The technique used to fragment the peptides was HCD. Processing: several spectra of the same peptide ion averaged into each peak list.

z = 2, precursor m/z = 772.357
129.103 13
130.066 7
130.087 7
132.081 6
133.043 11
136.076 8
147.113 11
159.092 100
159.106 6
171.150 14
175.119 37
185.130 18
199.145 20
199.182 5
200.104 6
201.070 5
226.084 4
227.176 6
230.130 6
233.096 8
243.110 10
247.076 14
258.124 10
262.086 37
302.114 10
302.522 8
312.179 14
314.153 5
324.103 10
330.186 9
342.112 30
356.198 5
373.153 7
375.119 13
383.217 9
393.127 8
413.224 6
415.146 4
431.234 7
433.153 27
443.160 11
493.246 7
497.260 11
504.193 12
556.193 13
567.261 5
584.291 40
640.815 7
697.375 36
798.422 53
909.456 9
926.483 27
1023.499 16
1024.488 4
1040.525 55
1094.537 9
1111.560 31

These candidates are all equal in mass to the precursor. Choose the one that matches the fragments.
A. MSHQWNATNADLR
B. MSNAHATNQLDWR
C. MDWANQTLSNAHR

Option C: MDWANQTLSNAHR.

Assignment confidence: 99%
Labelled peaks: imm(W) 159.092, y9+ 1040.525, y7+ 798.422, y5+ 584.291, y1+ 175.119, y6+ 697.375, y10+ 1111.560, y8+ 926.483, b3+ 433.153, y9-NH3+ 1023.499, y2+ 312.179, b2+ 247.076, b4+ 504.193, y4+ 497.260, internal WA 258.124, internal NQ 243.110, internal DW 302.114, y8-NH3+ 909.456, y3+ 383.217, y10-NH3+ 1094.537, y11-NH3++ 640.815, internal DWA 373.153, internal WA-CO 230.130, y5-NH3+ 567.261, y9-NH3+ isotope 1024.488, b3-H2O+ 415.146